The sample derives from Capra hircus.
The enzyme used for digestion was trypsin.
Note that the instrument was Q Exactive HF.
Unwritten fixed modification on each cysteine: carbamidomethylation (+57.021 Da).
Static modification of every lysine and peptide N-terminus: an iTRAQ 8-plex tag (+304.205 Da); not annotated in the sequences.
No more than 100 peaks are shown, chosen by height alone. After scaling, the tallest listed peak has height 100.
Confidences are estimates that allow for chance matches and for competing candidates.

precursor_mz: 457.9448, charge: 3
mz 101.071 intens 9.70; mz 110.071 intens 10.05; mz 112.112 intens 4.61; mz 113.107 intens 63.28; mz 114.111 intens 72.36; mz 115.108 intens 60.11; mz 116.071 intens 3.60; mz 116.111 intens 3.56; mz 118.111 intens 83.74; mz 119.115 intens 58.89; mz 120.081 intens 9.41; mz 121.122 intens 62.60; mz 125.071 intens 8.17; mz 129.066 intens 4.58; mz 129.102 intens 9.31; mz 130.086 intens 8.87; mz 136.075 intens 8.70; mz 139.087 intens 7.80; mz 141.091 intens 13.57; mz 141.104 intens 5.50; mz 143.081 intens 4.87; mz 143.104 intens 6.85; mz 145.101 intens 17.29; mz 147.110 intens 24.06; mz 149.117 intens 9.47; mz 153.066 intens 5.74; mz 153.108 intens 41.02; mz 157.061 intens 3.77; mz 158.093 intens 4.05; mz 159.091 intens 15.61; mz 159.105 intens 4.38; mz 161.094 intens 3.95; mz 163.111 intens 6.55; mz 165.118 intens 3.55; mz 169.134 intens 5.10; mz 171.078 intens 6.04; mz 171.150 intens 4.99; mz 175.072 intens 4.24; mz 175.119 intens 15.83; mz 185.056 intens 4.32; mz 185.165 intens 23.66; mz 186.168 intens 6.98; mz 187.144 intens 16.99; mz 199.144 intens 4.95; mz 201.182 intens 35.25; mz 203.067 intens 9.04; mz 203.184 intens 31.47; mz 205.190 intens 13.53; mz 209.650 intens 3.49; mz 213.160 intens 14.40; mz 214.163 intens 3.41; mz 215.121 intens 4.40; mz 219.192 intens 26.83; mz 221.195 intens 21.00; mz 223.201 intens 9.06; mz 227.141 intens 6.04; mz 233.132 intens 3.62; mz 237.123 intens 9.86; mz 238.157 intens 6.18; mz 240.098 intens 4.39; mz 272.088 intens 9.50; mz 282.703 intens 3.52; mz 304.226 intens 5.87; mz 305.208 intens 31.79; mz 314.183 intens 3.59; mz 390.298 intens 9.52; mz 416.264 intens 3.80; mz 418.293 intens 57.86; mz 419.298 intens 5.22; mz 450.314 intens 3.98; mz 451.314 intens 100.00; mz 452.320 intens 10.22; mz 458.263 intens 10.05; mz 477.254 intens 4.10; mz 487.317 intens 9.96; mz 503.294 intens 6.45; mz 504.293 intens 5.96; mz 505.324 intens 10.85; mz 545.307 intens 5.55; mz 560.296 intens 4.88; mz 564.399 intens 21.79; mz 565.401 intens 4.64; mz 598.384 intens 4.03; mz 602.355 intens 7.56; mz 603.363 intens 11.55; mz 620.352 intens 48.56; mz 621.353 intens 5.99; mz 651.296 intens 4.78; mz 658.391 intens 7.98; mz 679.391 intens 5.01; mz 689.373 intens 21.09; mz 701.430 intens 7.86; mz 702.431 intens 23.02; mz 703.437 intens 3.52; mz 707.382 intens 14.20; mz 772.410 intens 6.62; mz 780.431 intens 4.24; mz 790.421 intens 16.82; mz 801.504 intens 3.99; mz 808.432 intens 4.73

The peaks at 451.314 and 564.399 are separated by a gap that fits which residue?
Observed difference: 113.085. Matching residue: leucine or isoleucine (L/I). Residue mass: 113.084.

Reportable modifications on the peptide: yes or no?
No modifications to list.

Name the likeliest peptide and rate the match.
LSDSTLK
Probability correct: 95%
Could also be: -

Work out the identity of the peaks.
113.107 -> reporter ion; 114.111 -> reporter ion; 115.108 -> reporter ion; 116.111 -> reporter ion; 118.111 -> reporter ion; 119.115 -> reporter ion; 121.122 -> reporter ion; 282.703 -> y(2)++; 305.208 -> whole tag; 390.298 -> a(1); 418.293 -> b(1); 419.298 -> b(1) iso1; 451.314 -> y(1); 452.320 -> y(1) iso1; 487.317 -> b(2)-H2O; 505.324 -> b(2); 564.399 -> y(2); 565.401 -> y(2) iso1; 620.352 -> b(3); 621.353 -> b(3) iso1; 679.391 -> a(4); 689.373 -> b(4)-H2O; 707.382 -> b(4); 780.431 -> a(5); 790.421 -> b(5)-H2O; 808.432 -> b(5)